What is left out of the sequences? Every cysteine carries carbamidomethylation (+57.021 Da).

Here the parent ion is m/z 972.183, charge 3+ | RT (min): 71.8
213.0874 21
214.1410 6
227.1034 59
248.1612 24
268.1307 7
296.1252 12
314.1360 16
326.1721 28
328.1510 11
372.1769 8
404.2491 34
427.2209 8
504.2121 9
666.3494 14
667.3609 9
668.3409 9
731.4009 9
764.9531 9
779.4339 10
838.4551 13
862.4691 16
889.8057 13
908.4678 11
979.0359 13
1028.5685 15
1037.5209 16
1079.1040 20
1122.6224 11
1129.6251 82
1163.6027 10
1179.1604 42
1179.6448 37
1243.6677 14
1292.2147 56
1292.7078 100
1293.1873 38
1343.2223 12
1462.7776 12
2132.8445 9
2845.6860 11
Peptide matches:
  ETTPEVTTVERPLPLTLEELFN(deam)GVTK (confident)
Elemental formula: C130H212N30O45
Calculated monoisotopic mass: 2913.5223 Da
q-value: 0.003
Observed mass: 2913.527 Da
Order not shown by the fragments: E1-T3, E10-L13, P14-L17, F21-N22, G23-V24, T25-K26
Matched peaks:
| m/z | ion |
|---|---|
| 248.16 | y2 +TK |
| 404.25 | y4 +GV |
| 666.35 | y6 +FN(deam) |
| 779.43 | y7 +L |
| 908.47 | y8 +E |
| 1037.52 | y9 +E |
| 731.40 | y13++ |
| 979.04 | y17++ |
| 1028.57 | y18++ +V |
| 1079.10 | y19++ +T |
| 1129.63 | y20++ +T |
| 1179.16 | y21++ +V |
| 1243.67 | y22++ +E |
| 1292.21 | y23++ +P |
| 213.09 | b2-H2O |
| 314.14 | b3-H2O |
| 227.10 | PE internal |
| 326.17 | PEV internal |
| 328.15 | TPE internal |
| 372.18 | LEE internal |
| 427.22 | TPEV internal |
| 1292.71 | y23++ isotope |

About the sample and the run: The sample is from Fusarium graminearum. The sample: extract: stress granule-enriched fraction. The proteins were cleaved with trypsin. Note that the instrument was Q Exactive.